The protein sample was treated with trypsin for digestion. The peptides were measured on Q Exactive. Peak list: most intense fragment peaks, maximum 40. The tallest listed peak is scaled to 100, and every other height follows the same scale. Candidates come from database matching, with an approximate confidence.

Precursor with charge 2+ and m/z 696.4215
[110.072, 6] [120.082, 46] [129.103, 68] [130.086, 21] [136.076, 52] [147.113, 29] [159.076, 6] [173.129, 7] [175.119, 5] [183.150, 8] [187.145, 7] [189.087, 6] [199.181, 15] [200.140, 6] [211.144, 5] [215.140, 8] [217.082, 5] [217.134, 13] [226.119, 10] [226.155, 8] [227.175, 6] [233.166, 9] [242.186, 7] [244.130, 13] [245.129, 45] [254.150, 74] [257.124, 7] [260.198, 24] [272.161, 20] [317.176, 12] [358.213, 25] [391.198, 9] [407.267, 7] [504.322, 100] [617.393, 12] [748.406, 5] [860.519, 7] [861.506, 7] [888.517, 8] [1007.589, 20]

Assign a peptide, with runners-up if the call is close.
1) GTIIFDKIPFIK	0.99

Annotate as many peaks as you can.
immonium F	120.082
y1-H2O	129.103
y1-NH3	130.086
y1	147.113
b2	159.076
internal-IP-CO	183.150
internal-TI-CO	187.145
internal-II-CO	199.181
internal-IP	211.144
internal-TI	215.140
internal-PF-CO	217.134
internal-II	227.175
y2-H2O	242.186
internal-DK	244.130
internal-PF	245.129
b3-H2O	254.150
y2	260.198
b3	272.161
internal-IPF	358.213
internal-FDK	391.198
y3	407.267
y4	504.322
y5	617.393
y7	860.519
b8	888.517
y8	1007.589